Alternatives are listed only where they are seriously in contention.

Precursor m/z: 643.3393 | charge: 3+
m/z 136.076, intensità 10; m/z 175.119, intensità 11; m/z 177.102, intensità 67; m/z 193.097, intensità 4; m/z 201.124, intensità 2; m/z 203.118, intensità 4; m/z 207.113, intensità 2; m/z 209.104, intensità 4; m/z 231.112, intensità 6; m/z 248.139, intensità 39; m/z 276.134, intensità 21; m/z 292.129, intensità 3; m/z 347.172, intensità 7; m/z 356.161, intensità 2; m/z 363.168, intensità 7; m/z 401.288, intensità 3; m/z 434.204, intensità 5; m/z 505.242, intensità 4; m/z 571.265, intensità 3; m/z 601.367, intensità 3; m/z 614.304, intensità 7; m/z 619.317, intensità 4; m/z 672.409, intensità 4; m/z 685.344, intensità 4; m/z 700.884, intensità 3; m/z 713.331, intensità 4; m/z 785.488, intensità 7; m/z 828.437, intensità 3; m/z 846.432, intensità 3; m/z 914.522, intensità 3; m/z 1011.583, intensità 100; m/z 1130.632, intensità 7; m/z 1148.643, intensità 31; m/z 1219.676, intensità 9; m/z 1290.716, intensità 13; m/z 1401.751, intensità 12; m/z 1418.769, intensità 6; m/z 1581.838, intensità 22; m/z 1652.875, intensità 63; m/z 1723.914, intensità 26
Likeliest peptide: [+57.0215]-FAAYQAAHPELAAELLR (confidence 85%)
Modified residues: carbamidomethylation on the N-terminus
Chemical formula: C88H134N24O25
Error: +0.5 ppm
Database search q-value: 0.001
Stretches of unproven order: A13-E14
Peak annotations: y9 (1011.583), a1 (177.102), y15 (1652.875), a2 (248.139), y10 (1148.643), y16 (1723.914), y14 (1581.838), b2 (276.134), y12 (1290.716), y13-17 (1401.751), y1 (175.119), immonium Y (136.076), y11 (1219.676), b3 (347.172), internal-AYQ (363.168), y7 (785.488), y10-18 (1130.632), y13 (1418.769), internal-AAYQ (434.204), y6 (672.409), internal-AH (209.104), y13-18^2 (700.884), internal-YQ (292.129), y5 (601.367), y3 (401.288), y8 (914.522)

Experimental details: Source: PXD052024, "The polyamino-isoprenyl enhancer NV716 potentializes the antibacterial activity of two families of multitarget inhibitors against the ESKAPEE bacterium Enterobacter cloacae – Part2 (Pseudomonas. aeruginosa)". Organism(s): Pseudomonas aeruginosa BWHPSA046. Conditions of this sample: strain: PAO1; material: total cell lysate; extract: streptavidin enrichment of desthiobiotin-clicked proteins. Digestion was done with trypsin. Analysis was carried out on Q Exactive Plus. These are deconvoluted peaks, so an ion of higher charge, the precursor included, can appear at its 1+ m/z.